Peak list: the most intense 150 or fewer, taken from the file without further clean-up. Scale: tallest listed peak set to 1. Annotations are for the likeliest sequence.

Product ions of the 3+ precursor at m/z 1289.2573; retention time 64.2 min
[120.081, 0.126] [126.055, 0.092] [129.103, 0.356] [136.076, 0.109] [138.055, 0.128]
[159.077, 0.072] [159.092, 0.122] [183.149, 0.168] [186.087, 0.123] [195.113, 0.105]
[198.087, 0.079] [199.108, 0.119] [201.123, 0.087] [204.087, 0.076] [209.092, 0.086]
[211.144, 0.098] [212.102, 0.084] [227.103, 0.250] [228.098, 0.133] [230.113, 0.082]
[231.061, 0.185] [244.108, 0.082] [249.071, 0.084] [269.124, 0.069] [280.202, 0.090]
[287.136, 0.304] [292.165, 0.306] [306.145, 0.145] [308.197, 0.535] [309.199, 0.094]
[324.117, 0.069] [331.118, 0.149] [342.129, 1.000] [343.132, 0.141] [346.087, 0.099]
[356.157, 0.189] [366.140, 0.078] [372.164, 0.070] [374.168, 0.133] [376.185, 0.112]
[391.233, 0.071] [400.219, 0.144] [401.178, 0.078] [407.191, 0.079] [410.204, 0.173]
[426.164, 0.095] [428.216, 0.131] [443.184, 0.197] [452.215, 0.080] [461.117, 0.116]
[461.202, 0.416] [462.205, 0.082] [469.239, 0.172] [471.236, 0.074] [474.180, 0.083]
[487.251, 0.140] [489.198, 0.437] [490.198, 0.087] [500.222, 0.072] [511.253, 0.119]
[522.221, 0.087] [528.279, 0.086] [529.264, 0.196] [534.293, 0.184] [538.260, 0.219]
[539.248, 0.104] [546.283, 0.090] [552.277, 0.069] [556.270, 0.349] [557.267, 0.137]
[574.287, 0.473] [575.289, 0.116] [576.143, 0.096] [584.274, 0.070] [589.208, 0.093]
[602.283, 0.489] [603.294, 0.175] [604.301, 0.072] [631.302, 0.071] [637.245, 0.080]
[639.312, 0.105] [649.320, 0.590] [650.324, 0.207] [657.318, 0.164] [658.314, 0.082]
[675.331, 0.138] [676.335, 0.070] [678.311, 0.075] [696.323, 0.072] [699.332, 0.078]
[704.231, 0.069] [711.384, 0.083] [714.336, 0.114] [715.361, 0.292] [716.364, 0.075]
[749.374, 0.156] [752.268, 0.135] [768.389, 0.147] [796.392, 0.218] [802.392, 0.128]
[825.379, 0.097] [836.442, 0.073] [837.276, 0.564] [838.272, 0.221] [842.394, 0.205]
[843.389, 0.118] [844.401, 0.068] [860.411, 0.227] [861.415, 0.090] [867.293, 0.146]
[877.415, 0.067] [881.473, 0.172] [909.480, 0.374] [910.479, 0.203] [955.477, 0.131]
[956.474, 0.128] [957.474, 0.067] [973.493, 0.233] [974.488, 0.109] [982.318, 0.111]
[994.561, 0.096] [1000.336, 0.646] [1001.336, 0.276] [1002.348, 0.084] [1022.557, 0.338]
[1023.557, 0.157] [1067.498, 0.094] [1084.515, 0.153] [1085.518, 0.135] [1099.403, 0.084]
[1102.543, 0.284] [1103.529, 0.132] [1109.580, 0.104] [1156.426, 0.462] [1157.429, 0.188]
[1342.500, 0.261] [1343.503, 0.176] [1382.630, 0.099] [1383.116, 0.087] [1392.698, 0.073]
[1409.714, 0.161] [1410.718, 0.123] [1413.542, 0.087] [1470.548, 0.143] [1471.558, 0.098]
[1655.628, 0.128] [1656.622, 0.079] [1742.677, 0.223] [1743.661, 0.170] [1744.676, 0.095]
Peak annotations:
F immonium 120.081
Y immonium 136.076
W immonium 159.092
b(3)-H2O 228.098
y(2)-H2O 231.061
y(2) 249.071
internal-GTQ-H2O 269.124
internal-GTQ 287.136
internal-PPL 308.197
internal-PPL isotope 309.199
internal-PED-H2O 324.117
internal-PED 342.129
internal-PED isotope 343.132
y(3)-H2O 346.087
b(4)-H2O 356.157
internal-GAWG 372.164
b(4) 374.168
internal-DFL 376.185
internal-VYK 391.233
internal-ITGQ 400.219
internal-YKD 407.191
internal-GQIE 428.216
b(5)-H2O 443.184
y(4)-H2O 461.117
b(5) 461.202
b(5) isotope 462.205
internal-KDDD 474.180
internal-PEDF 489.198
internal-PEDF isotope 490.198
internal-YKDD 522.221
internal-PPLPE 534.293
b(6)-H2O 556.270
b(6) 574.287
b(6) isotope 575.289
y(5)-H2O 576.143
internal-PEDFL 602.283
internal-PPLPED 649.320
internal-PPLPED isotope 650.324
b(7)-H2O 657.318
b(7) 675.331
b(7) isotope 676.335
internal-PLPEDF 699.332
b(8)-H2O 714.336
internal-PEDFLI 715.361
internal-PEDFLI isotope 716.364
y(7) 837.276
y(7) isotope 838.272
b(9)-H2O 842.394
b(9) 860.411
b(9) isotope 861.415
b(10)-H2O 955.477
b(10)-H2O isotope 956.474
b(10)-H2O 2nd isotope 957.474
b(10) 973.493
b(10) isotope 974.488
y(8)-H2O 982.318
y(8) 1000.336
y(8) isotope 1001.336
y(8) 2nd isotope 1002.348
b(11)-H2O 1084.515
b(11)-H2O isotope 1085.518
y(9) 1099.403
b(11) 1102.543
y(10) 1156.426
y(10) isotope 1157.429
y(11) 1342.500
y(11) isotope 1343.503
y(25)²⁺ 1382.630
b(14)-NH3 1392.698
b(14) 1409.714
b(14) isotope 1410.718
y(12) 1413.542
y(13) 1470.548
y(13) isotope 1471.558
y(15) 1655.628
y(15) isotope 1656.622
y(16) 1742.677
Candidate peptides:
1. SGTQSITGQIEPPLPEDFLISGQGAWGVYKDDDDDD	0.99
Calculated mass: 3864.7490 Da
Error: +0.3 ppm
Matched intensity: 62%
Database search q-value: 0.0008
Precursor neutral mass: 3864.750 Da

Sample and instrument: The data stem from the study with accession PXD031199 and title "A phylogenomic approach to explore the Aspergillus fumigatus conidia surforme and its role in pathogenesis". Sample conditions: material: conidial surface peptides (trypsin shaving); medium: potato dextrose agar. The digestion used trypsin. Analysis was carried out on Q Exactive HF.